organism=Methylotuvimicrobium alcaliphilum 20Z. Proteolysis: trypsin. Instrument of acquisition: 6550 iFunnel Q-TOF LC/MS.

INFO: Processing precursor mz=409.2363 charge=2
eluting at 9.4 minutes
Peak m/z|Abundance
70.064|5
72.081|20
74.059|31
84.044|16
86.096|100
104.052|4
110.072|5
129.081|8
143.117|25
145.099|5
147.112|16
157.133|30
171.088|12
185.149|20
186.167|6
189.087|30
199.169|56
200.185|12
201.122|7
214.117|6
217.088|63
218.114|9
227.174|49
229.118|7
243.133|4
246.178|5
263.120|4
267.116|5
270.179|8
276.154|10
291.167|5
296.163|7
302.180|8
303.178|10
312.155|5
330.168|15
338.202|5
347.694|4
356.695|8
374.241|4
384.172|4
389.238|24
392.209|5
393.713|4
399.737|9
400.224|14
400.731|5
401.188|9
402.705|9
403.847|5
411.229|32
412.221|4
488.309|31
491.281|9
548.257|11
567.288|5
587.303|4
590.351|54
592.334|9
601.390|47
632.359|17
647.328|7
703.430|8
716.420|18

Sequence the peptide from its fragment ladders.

Converting the precursor at m/z 409.2363 (2+) to neutral mass gives 816.458 Da.

y ladder, read from the C-terminal end, beginning with water plus a proton (19.018):
y1 147.112: +128.094 = K
y2 276.154: +129.042 = E
y3 389.238: +113.084 = L/I
y4 488.309: +99.071 = V
y5 601.390: +113.081 = L/I
y6 716.420: +115.030 = D
Final y -> MH+: 101.05 = T

Peptide match TDIVIEK; calc. mass 816.459 Da. Note that the steps do not separate L from I.

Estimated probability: 99%
Assigned peaks: V immonium 72.081 | a1 74.059 | E-18 immonium 84.044 | L/I immonium 86.096 | y1 147.112 | a2 189.087 | y2 276.154 | b3-18 312.155 | b3 330.168 | y3 389.238 | prec-18(2+) 400.224 | prec-17(2+) 400.731 | b4-18 411.229 | y4 488.309 | y5 601.390 | y6 716.420